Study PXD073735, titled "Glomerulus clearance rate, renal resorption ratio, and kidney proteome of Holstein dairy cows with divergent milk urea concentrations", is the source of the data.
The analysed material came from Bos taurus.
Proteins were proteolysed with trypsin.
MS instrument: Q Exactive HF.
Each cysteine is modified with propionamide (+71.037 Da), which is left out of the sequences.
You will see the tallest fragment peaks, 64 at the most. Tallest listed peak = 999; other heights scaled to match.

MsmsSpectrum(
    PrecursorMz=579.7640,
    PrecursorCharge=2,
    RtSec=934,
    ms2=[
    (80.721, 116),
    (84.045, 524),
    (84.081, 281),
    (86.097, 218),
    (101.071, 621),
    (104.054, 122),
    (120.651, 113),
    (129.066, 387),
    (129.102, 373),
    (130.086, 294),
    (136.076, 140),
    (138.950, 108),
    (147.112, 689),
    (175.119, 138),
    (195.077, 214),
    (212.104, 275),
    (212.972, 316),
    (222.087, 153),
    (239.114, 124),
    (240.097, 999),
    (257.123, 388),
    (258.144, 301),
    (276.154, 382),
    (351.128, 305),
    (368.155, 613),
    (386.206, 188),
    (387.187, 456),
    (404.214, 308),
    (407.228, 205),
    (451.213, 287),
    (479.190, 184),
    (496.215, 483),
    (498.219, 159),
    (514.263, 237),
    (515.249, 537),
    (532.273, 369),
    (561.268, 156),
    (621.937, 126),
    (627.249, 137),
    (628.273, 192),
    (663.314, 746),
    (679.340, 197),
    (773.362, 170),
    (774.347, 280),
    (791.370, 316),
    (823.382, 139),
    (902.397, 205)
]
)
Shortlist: {"[Gln->pyro-Glu]-QQQQMQQEK": 0.99}
Chemical formula: C46H75N15O18S | Calculated monoisotopic mass: 1157.5135 Da | Bond coverage: 7 of 8 | Protein: Plectin (PLEC, A0A3Q1MRS3) | Position in protein: 2704-2712 | Neutral mass: 1157.513 Da | Stretches of unproven order: Q1-Q2
Fragment ions: 147.112 = y1, 276.154 = y2, 404.214 = y3, 532.273 = y4, 663.314 = y5, 791.370 = y6, 240.097 = b2, 368.155 = b3, 496.215 = b4, 627.249 = b5, 129.102 = y1-H2O, 130.086 = y1-NH3, 258.144 = y2-H2O, 386.206 = y3-H2O, 387.187 = y3-NH3, 514.263 = y4-H2O, 515.249 = y4-NH3, 773.362 = y6-H2O, 774.347 = y6-NH3, 902.397 = y7-NH3, 451.213 = y7-H2O^2+, 222.087 = b2-H2O, 351.128 = b3-NH3, 479.190 = b4-NH3, 84.045 = a1, 212.104 = a2, 257.123 = internal QQ, 84.081 = imm K-NH3, 101.071 = imm Q, 104.054 = imm M